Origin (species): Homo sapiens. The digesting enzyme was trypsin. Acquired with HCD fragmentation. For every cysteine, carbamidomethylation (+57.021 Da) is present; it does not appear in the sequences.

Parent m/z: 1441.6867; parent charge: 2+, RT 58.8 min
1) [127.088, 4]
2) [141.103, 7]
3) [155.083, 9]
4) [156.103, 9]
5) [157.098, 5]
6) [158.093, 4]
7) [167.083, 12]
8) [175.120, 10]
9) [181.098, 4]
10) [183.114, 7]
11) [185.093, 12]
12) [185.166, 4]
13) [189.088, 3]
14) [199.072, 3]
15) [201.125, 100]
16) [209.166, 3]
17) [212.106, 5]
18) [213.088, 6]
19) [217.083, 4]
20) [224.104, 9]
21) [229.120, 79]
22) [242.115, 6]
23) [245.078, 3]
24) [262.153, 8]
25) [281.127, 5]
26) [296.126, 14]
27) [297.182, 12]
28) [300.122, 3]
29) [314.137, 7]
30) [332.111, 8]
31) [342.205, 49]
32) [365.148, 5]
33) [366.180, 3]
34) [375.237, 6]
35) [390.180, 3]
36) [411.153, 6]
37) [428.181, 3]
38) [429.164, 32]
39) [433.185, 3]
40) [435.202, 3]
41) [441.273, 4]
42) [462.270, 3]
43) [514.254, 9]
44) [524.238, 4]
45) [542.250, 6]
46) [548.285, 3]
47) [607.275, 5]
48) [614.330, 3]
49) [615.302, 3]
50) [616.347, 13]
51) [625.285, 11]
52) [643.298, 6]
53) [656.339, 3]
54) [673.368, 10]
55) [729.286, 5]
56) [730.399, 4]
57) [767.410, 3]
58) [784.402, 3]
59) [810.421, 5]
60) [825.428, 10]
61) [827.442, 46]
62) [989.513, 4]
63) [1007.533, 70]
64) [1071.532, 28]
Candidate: DILVPSEDLTPDSQWDPM[Oxidation]PGGPGSLSR
ID confidence: 90%
Elemental formula: C124H192N32O45S; Share of listed intensity explained: 82%; Bonds covered: 11 of 26; Source protein: Amyloid-beta A4 precursor protein-binding family A member 3 (APBA3, O96018); Location: 23-49; Order taken from the database: D1-I2, P5-D16, P17-M18, P19-G20, P22-G23
What each peak is: 175.12 y1, 262.15 y2, 375.24 y3, 462.27 y4, 616.35 y6, 673.37 y7, 827.44 y9, 1071.53 y11, 229.12 b2, 342.21 b3, 441.27 b4, 158.09 y1-NH3, 656.34 y7-NH3, 810.42 y9-NH3, 1007.53 y11-CH4SO, 201.13 a2, 127.09 internal-PG-CO, 155.08 internal-PG, 157.10 internal-PS-CO, 167.08 internal-PS-H2O, 185.09 internal-PS, 189.09 internal-SE-CO, 199.07 internal-SE-H2O, 212.11 internal-PGG, 213.09 internal-PD, 217.08 internal-SE, 224.10 internal-PGS-H2O, 242.12 internal-PGS, 245.08 internal-ED, 296.13 internal-PSE-H2O, 300.12 internal-PDS, 314.14 internal-PSE, 332.11 internal-SED, 366.18 internal-PGGPG, 428.18 internal-PDSQ, 429.16 internal-PSED, 542.25 internal-PSEDL, 643.30 internal-PSEDLT, 729.29 internal-PDSQWD